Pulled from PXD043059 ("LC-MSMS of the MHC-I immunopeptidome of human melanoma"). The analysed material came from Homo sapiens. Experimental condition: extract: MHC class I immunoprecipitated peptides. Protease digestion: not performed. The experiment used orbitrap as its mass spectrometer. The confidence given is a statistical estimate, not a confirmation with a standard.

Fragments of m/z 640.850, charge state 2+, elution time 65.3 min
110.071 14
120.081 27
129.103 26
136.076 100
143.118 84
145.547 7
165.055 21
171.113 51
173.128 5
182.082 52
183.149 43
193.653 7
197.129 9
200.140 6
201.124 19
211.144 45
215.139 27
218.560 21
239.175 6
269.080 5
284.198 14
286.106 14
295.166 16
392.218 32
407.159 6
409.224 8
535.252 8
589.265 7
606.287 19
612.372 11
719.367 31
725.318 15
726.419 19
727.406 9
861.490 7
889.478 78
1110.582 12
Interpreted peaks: y1+ +Y (182.082), y2+ +L (295.166), y3+ +P (392.218), y9+ (1110.582), b2+ +AV (171.113), b3+ +I (284.198), b6+ +AKE (612.372), b7+ +N (726.419), b8+ +Y (889.478), a2+ (143.118), a8+ (861.490), int(PL-CO) (183.149), int(AK) (200.140), int(PL) (211.144), int(ENY) (407.159), int(KENY) (535.252), Y immonium (136.076)
Best candidate: AVIAKENYPLY
Conf.: high
Molecular formula: C61H93N13O17 | Theoretical neutral mass: 1279.6812 Da | Explained intensity: 66% | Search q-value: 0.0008 | Protein: Trafficking protein particle complex subunit 2-like protein (TRAPPC2L, Q9UL33) | Residues: 6-16 | Observed mass: 1279.685 Da